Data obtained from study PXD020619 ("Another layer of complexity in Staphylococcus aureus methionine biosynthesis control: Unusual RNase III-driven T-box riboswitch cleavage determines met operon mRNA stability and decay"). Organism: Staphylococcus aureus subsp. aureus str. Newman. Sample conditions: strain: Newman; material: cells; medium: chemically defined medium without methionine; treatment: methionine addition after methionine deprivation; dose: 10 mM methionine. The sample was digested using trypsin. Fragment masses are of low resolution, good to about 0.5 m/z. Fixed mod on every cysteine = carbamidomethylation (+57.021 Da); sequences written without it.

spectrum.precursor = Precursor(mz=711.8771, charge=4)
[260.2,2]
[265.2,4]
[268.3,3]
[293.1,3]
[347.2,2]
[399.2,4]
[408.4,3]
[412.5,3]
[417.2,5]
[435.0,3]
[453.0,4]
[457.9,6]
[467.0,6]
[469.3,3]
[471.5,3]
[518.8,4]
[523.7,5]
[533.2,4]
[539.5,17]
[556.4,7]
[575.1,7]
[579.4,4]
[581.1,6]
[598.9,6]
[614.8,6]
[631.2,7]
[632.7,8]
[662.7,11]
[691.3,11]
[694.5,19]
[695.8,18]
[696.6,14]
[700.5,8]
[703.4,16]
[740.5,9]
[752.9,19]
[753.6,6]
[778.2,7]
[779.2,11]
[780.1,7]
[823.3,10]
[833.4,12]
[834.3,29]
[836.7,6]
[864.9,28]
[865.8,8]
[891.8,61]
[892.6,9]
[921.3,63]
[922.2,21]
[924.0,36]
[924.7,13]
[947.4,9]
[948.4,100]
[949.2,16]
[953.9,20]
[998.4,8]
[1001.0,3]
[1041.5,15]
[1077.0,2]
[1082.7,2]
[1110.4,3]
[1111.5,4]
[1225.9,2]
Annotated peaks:
347.2,b7^2+
539.5,y9^2+
632.7,y16^3+
662.7,b13-H2O^2+ or b13-NH3^2+
694.5,y18^3+
695.8,y12^2+
752.9,y13^2+
833.4,y7
834.3,y14^2+ or b9-NH3
891.8,y15^2+
948.4,y16^2+
1041.5,y18^2+
Match: IAHNVASASVLDYLELADEHSIVELK(+8.01)
Assignment confidence: 99%
Other contenders: nothing close
Mods: a heavy SILAC label on K26 | Elemental formula: C120[13C]6H202N30[15N]2O42 | Theoretical neutral mass: 2843.4796 Da | Explained intensity: 40% | Bonds covered: 8 of 25 | Protein match: Uncharacterized protein (NWMN_0954, A0A0H3K7D4) | Residues: 128-153 | Species: Staphylococcus aureus | Observed mass: 2843.479 Da | Order not fixed by the main ion series: I1-S7, S9-V10, D12-Y13, E15-A17, D18-E19, H20-K26